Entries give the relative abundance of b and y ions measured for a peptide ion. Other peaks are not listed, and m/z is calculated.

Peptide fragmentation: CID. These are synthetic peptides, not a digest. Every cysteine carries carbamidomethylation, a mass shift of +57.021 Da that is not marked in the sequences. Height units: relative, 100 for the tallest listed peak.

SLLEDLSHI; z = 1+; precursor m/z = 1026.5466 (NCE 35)
314.207 1 b3
356.193 20 y3
443.250 2 b4
469.277 11 y4
558.277 7 b5
584.304 22 y5
671.361 12 b6
713.346 13 y6
758.393 13 b7
826.430 22 y7
895.452 100 b8
939.515 2 y8

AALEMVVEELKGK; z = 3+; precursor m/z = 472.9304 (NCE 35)
143.081 12 b2
147.113 1 y1
166.618 1 y3²⁺
204.134 1 y2
223.160 1 y4²⁺
256.166 8 b3
287.682 1 y5²⁺
332.229 1 y3
352.203 2 y6²⁺
385.208 6 b4
401.737 8 y7²⁺
445.313 6 y4
451.271 12 y8²⁺
516.792 26 y9²⁺
574.356 2 y5
581.313 62 y10²⁺
607.328 1 b11²⁺
615.317 3 b6
635.839 1 b12²⁺
637.855 100 y11²⁺
673.373 38 y12²⁺
703.398 3 y6
714.385 1 b7
802.467 2 y7
843.428 1 b8
901.535 1 y8
972.471 1 b9
1032.576 1 y9
1085.555 1 b10
1161.618 1 y10

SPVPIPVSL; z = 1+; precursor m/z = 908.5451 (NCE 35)
284.160 5 b3
318.202 1 y3
381.213 4 b4
415.255 69 y4
494.297 48 b5
528.339 2 y5
591.350 1 b6
625.392 100 y6
690.419 26 b7
724.460 12 y7
777.451 11 b8
821.513 1 y8

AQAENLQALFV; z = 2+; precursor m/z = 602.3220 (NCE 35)
200.103 2 b2
265.155 59 y2
271.140 2 b3
378.239 9 y3
400.183 27 b4
449.276 20 y4
514.226 6 b5
577.334 26 y5
627.310 23 b6
690.419 6 y6
755.368 27 b7
804.461 8 y7
826.405 14 b8
933.504 3 y8
939.489 100 b9
1004.541 1 y9
1086.558 8 b10

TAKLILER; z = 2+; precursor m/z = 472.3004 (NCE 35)
173.092 3 b2
175.119 6 y1
301.187 8 b3
304.162 5 y2
322.211 1 y5²⁺
386.258 100 y6²⁺
414.271 32 b4
417.246 26 y3
421.777 13 y7²⁺
527.355 11 b5
530.330 70 y4
640.439 4 b6
643.414 85 y5
769.482 5 b7
771.509 19 y6
842.546 1 y7

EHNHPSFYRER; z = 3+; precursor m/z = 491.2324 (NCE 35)
175.119 4 y1
191.079 1 b3²⁺
230.635 1 y3²⁺
267.109 9 b2
304.162 1 y2
312.167 1 y4²⁺
381.152 3 b3
385.701 1 y5²⁺
429.217 2 y6²⁺
460.263 1 y3
477.743 100 y7²⁺
518.211 3 b4
546.273 44 y8²⁺
603.294 60 y9²⁺
615.263 4 b5
623.326 1 y4
649.289 7 b10²⁺
671.824 7 y10²⁺
702.295 1 b6
770.394 1 y5
857.426 1 y6
954.479 1 y7

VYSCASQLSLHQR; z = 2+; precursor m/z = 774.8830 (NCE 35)
263.139 4 b2
303.178 15 y2
350.171 3 b3
377.222 2 y6²⁺
440.236 41 y3
441.251 6 y7²⁺
510.202 6 b4
520.286 4 y9²⁺
553.320 30 y4
581.239 4 b5
600.301 23 y10²⁺
623.798 5 b11²⁺
640.353 58 y5
643.817 100 y11²⁺
668.271 15 b6
725.349 26 y12²⁺
753.437 55 y6
796.329 7 b7
881.495 19 y7
909.413 12 b8
968.527 33 y8
996.445 7 b9
1039.564 14 y9
1109.530 5 b10
1199.595 7 y10
1246.589 15 b11
1286.627 12 y11
1374.647 8 b12
1449.690 1 y12

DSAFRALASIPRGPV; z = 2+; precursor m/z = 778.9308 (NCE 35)
272.160 1 y3
274.103 1 b3
363.219 1 y7²⁺
421.172 1 b4
428.262 1 y4
455.279 1 y9²⁺
460.235 1 b9²⁺
525.314 6 y5
565.304 1 b11²⁺
568.849 1 y11²⁺
577.273 2 b5
638.398 2 y6
642.383 1 y12²⁺
643.354 11 b12²⁺
648.310 1 b6
671.865 9 b13²⁺
677.901 2 y13²⁺
721.417 100 y14²⁺
725.430 5 y7
761.394 3 b7
796.468 5 y8
832.431 1 b8
909.552 4 y9
919.463 2 b9
980.589 7 y10
1032.547 10 b10
1129.600 1 b11
1136.690 1 y11
1283.758 1 y12
1285.701 1 b12
1342.723 1 b13

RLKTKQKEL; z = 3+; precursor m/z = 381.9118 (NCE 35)
132.102 20 y1
195.123 2 y3²⁺
250.171 6 b4²⁺
259.153 1 y4²⁺
261.145 3 y2
270.192 2 b2
314.219 35 b5²⁺
323.200 10 y5²⁺
373.724 22 y6²⁺
389.239 1 y3
398.287 39 b3
442.295 93 b7²⁺
494.314 1 y8²⁺
506.817 100 b8²⁺
517.298 39 y4
627.430 6 b5
645.393 9 y5
746.441 2 y6
755.489 9 b6
874.536 1 y7

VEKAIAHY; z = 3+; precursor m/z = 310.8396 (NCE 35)
179.110 1 b3²⁺
182.081 13 y1
195.592 1 y3²⁺
214.629 1 b4²⁺
229.118 8 b2
252.134 3 y4²⁺
271.171 4 b5²⁺
287.653 2 y5²⁺
319.140 1 y2
351.700 25 y6²⁺
357.213 2 b3
375.219 19 b7²⁺
390.177 27 y3
416.222 100 y7²⁺
428.250 2 b4
503.261 5 y4
541.334 1 b5
574.298 5 y5
612.372 1 b6
702.393 1 y6

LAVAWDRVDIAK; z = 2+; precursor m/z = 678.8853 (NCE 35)
218.150 10 y2
284.197 13 b3
331.234 42 y3
351.219 1 y6²⁺
355.234 5 b4
406.724 2 b7²⁺
446.261 6 y4
456.259 3 b8²⁺
501.772 7 y8²⁺
513.772 14 b9²⁺
537.291 16 y9²⁺
541.313 4 b5
545.329 6 y5
570.314 3 b10²⁺
586.825 39 y10²⁺
605.833 3 b11²⁺
622.343 25 y11²⁺
656.340 43 b6
701.430 45 y6
812.441 4 b7
816.457 20 y7
911.510 7 b8
1002.537 35 y8
1026.537 100 b9
1073.574 26 y9
1139.621 44 b10
1172.642 6 y10
1210.658 59 b11
1243.679 1 y11

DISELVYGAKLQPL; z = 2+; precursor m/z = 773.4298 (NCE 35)
229.118 19 b2
229.155 19 y2
316.150 1 b3
357.213 2 y3
445.193 1 b4
445.261 1 y8²⁺
470.297 2 y4
538.785 1 b10²⁺
558.277 4 b5
595.327 2 b11²⁺
598.392 18 y5
657.345 12 b6
659.356 6 b12²⁺
659.374 6 y12²⁺
669.429 4 y6
707.882 7 b13²⁺
715.916 1 y13²⁺
726.451 18 y7
820.409 10 b7
877.430 3 b8
889.514 22 y8
948.467 19 b9
988.583 4 y9
1076.562 5 b10
1101.667 1 y10
1189.646 8 b11
1230.709 1 y11
1317.705 100 b12
1317.741 100 y12
1414.758 1 b13
1430.825 1 y13